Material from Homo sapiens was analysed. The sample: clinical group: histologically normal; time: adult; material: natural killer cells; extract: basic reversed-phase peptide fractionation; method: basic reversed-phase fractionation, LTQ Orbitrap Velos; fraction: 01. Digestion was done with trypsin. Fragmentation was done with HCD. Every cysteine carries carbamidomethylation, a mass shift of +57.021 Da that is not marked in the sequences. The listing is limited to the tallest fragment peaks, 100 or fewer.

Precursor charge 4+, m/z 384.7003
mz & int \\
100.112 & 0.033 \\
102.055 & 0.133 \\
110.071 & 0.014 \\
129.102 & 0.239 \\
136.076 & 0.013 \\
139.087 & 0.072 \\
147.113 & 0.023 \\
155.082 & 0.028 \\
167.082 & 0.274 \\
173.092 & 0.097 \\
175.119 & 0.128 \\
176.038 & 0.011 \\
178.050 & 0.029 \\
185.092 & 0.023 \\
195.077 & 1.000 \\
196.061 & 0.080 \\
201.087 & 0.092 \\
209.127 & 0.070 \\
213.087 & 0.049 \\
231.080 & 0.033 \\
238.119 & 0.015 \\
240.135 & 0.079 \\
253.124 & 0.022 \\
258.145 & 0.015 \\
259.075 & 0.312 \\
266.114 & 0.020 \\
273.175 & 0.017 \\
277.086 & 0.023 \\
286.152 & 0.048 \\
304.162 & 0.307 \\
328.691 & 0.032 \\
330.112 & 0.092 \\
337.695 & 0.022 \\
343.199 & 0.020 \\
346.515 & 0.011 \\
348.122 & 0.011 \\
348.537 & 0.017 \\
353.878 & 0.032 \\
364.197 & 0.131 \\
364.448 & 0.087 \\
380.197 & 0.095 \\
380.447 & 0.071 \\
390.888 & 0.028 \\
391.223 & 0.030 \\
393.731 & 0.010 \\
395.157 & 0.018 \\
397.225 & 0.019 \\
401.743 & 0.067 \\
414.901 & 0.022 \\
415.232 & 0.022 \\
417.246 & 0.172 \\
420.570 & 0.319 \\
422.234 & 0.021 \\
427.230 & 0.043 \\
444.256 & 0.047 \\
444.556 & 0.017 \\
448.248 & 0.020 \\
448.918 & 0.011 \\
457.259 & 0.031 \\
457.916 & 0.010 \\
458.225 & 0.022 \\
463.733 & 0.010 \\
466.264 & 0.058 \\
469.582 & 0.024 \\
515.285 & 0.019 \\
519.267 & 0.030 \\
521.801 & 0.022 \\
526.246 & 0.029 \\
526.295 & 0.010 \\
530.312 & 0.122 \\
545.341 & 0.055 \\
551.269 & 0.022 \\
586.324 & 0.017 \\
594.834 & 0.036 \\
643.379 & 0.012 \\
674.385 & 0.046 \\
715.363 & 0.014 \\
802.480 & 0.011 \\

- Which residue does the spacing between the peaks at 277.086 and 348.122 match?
  Delta = 71.036; match: alanine (A) (residue mass 71.037).

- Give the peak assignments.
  {"y10 3+": 420.570, "b2-H2O": 259.075, "y2": 304.162, "y3": 417.246, "a1": 102.055, "y1": 175.119, "y8 2+": 530.312, "internal-AE-CO": 173.092, "precursor-H2O 4+": 380.197, "internal-AE": 201.087, "b3-H2O": 330.112, "internal-EK-H2O": 240.135, "precursor-H2O 4+ M+1": 380.447, "y3 2+": 209.127, "y6 2+": 401.743, "y7 2+": 466.264, "y4": 545.341, "b2-CH4SO": 213.087, "y2-H2O": 286.152, "y5": 674.385, "y9 2+": 594.834, "y5-H2O 2+": 328.691, "y8 3+": 353.878, "y7-H2O 2+": 457.259, "y11 3+": 469.582, "b2": 277.086, "y5 2+": 337.695, "y8-NH3 2+": 521.801, "internal-AEKE": 458.225, "b9-H2O 2+": 551.269, "internal-EKEK": 515.285, "y9-NH3 2+": 586.324, "y4 2+": 273.175, "internal-EK": 258.145, "b3": 348.122, "y6": 802.480}

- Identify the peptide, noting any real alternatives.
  {"EM(ox)AEKEKEKIER": "99%"}